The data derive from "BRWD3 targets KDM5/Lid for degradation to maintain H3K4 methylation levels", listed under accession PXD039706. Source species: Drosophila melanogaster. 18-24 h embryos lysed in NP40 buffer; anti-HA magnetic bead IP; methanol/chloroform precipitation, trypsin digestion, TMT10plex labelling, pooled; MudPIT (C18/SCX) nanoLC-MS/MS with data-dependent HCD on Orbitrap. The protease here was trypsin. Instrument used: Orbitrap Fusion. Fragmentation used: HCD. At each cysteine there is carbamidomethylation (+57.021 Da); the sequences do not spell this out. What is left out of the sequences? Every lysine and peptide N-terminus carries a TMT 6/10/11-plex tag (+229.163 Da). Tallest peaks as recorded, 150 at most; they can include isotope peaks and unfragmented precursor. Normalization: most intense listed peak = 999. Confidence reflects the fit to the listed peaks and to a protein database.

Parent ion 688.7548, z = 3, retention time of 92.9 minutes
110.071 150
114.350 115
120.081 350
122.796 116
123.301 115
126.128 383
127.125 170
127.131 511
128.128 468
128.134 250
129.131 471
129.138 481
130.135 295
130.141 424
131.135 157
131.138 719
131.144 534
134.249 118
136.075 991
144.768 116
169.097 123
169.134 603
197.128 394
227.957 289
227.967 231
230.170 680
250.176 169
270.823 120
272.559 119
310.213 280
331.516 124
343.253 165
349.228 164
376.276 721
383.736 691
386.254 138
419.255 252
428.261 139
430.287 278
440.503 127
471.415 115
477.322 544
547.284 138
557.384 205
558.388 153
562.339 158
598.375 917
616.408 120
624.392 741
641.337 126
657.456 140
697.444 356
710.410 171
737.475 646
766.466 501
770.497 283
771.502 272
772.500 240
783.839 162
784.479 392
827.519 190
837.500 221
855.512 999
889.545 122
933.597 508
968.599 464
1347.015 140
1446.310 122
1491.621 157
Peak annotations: 376.28 y1; 477.32 y2; 624.39 y3; 737.48 y4; 933.60 y6; 343.25 b1; 430.29 b2; 598.38 b4; 697.44 b5; 784.48 b6; 855.51 b7; 968.60 b8; 766.47 b6-H2O; 837.50 b7-H2O; 827.52 a7; 169.10 internal-PA; 169.13 internal-PV-CO; 197.13 internal-PV; 310.21 internal-PVL; 120.08 immonium F; 136.08 immonium Y; 230.17 tag ion; 126.13 tag reporter; 127.13 tag reporter; 127.13 tag reporter; 128.13 tag reporter; 128.13 tag reporter; 129.13 tag reporter; 129.14 tag reporter; 130.14 tag reporter; 130.14 tag reporter; 131.14 tag reporter; 131.14 tag reporter; 131.14 tag reporter
Ranking:
1. LSPAVSAIYPVLFTK: 99%
Modifications: only the fixed ones
Chemical formula: C94[13C]8H164N18[15N]2O24
Calculated monoisotopic mass: 2063.2436 Da
Precursor mass error: -0.5 ppm
Matched intensity: 72%
Backbone bonds with an ion: 12 of 14
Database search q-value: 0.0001
From protein: LD27185p (GstO2, Q7K206)
Neutral mass: 2063.243 Da
Order not shown by the fragments: P3-A4, P10-V11